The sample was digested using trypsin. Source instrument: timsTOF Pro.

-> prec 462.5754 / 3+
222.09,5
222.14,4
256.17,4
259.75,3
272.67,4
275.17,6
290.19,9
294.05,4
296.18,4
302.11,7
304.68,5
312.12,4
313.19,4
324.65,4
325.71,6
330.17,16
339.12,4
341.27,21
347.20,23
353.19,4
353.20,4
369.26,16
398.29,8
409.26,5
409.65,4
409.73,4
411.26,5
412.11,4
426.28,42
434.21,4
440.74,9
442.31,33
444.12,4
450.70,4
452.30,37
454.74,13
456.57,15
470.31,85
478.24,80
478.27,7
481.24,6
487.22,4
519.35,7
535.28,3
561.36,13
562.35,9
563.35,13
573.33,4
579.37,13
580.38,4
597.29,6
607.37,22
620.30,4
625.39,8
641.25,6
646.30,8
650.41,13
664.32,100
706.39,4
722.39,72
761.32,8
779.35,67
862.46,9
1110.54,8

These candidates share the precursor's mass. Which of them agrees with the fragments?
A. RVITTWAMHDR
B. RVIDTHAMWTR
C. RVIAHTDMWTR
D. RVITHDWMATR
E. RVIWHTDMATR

D, which is RVITHDWMATR. b and y ions that find a matching peak: 3 for A, 5 for B, 3 for C, 11 for D and 6 for E.

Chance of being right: 99%
Explained peaks: 256.17 is b2, 302.11 is internal-DW, 330.17 is y3-NH3, 341.27 is a3, 347.20 is y3, 353.19 is b6-NH3++, 369.26 is b3, 442.31 is a4, 452.30 is b4-H2O, 454.74 is b7++, 456.57 is parent-H2O+++, 470.31 is b4, 478.24 is y4, 579.37 is a5, 597.29 is b10-H2O++, 607.37 is b5, 664.32 is y5, 722.39 is b6, 779.35 is y6, 1110.54 is b9